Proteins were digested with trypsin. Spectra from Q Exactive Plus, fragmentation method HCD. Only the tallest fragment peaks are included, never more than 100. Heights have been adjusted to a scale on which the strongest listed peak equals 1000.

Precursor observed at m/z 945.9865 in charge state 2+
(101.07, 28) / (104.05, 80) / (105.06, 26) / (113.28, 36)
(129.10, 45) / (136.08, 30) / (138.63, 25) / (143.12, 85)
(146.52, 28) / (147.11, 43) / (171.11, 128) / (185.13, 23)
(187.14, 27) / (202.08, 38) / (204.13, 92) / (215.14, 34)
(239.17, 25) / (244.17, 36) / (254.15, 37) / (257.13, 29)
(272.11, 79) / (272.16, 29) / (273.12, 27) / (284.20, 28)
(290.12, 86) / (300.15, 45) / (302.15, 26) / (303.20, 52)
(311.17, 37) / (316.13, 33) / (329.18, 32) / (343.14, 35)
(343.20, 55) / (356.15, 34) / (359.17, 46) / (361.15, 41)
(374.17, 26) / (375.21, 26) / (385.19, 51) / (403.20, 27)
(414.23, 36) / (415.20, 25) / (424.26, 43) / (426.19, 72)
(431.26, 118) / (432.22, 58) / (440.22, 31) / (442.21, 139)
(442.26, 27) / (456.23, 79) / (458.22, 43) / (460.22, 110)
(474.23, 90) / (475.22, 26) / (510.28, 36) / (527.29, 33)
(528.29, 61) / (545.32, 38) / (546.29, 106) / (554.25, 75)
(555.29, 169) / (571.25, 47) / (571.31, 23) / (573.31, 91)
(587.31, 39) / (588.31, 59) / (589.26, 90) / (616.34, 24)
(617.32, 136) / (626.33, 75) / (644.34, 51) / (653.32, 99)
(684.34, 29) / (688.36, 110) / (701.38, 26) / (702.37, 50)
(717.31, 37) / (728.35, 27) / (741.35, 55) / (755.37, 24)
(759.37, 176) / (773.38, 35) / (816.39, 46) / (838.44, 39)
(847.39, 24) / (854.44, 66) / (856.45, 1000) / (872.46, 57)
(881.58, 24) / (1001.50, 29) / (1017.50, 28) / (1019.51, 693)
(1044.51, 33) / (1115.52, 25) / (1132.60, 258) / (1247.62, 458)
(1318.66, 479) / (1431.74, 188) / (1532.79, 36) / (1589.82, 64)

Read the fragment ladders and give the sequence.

The precursor, m/z 945.9865 with charge state 2+, has neutral mass 1889.958 Da.

y ladder as read from the C-terminus, with water plus a proton (19.018) as the base:
y1 147.11: +128.09 = K
y2 204.13: +57.02 = G
y3 303.20: +99.07 = V
y4 431.26: +128.06 = Q
y5 546.29: +115.03 = D
y6 617.32: +71.03 = A
y7 688.36: +71.04 = A
y9 856.45: +168.09 = possibly A + P
y10 1019.51: +163.06 = Y
y11 1132.60: +113.09 = L/I
y12 1247.62: +115.02 = D
y13 1318.66: +71.04 = A
y14 1431.74: +113.08 = L/I
y15 1532.79: +101.05 = T
y16 1589.82: +57.03 = G
Difference between MH+ and the last y ion: 301.15 = a stretch of undetermined residues

b series read N-terminus first; origin at a proton (1.007):
b2 171.11: +170.10 = possibly A + V, or G + L/I
b3 302.15: +131.04 = M
b4 359.17: +57.02 = G
b5 460.22: +101.05 = T
b6 573.31: +113.09 = L/I
b7 644.34: +71.03 = A
b8 759.37: +115.03 = D
b9 872.46: +113.09 = L/I

What the steps support is <gap 170.10>MGTLADLY<gap 168.09>AADQVGK; they leave the rest open. L = Leu or Ile.

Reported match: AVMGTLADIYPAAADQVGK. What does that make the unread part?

Gap 170.10 -> AV (170.106)
Gap 168.09 -> PA (168.090)
The peptide's calculated mass is 1889.956 Da.

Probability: 99%
Explained peaks: {"y9": 856.45, "y10": 1019.51, "y13": 1318.66, "y12": 1247.62, "y11": 1132.60, "y14": 1431.74, "b8": 759.37, "b6-H2O": 555.29, "b5-H2O": 442.21, "y6": 617.32, "b2": 171.11, "y4": 431.26, "y7": 688.36, "b5": 460.22, "y5": 546.29, "y2": 204.13, "b6": 573.31, "int MGT": 290.12, "a2": 143.12, "imm. M": 104.05, "int MGT-H2O": 272.11, "int PAAADQ": 554.25, "b7-H2O": 626.33, "int PAAAD": 426.19, "b9-H2O": 854.44, "y16": 1589.82, "a5": 432.22, "b9": 872.46, "int GTLA": 343.20, "b8-H2O": 741.35, "y3": 303.20, "b7": 644.34, "b4": 359.17, "int LAD": 300.15, "y1-H2O": 129.10, "y1": 147.11, "y9-H2O": 838.44, "int PAAA": 311.17, "int GTL-H2O": 254.15, "y15": 1532.79, "y4-NH3": 414.23, "int TL": 215.14, "imm. Y": 136.08, "int GTL": 272.16, "y10-H2O": 1001.50, "imm. Q": 101.07, "b10-H2O": 1017.50, "int TL-CO": 187.14, "int MGTL": 403.20, "b3": 302.15, "int LA": 185.13}